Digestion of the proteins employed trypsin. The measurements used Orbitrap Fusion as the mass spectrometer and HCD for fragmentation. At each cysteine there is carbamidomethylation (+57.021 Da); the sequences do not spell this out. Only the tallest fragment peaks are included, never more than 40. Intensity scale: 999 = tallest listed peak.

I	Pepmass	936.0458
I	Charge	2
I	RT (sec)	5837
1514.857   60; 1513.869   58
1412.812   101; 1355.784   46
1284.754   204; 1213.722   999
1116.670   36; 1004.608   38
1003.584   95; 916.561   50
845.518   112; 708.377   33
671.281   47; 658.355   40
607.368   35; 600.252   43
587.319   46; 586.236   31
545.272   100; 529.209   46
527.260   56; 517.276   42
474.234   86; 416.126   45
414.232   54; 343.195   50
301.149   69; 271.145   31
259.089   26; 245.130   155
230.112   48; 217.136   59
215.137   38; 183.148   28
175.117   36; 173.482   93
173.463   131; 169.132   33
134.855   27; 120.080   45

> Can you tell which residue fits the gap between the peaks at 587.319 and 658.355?
gap=71.036; residue=alanine (A); residue mass=71.037

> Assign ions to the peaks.
175.117 is y1, 845.518 is y7, 916.561 is y8, 1003.584 is y9, 1116.670 is y10, 1213.722 is y11, 607.368 is y11²⁺, 1284.754 is y12, 1355.784 is y13, 1412.812 is y14, 1513.869 is y15, 245.130 is b2, 587.319 is b6, 658.355 is b7, 217.136 is a2, 215.137 is IT internal, 230.112 is TGA internal, 301.149 is TGAA internal, 343.195 is ITGA internal, 120.080 is imm(F)

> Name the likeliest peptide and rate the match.
LMITGAAPISAPVLTFLR - near certain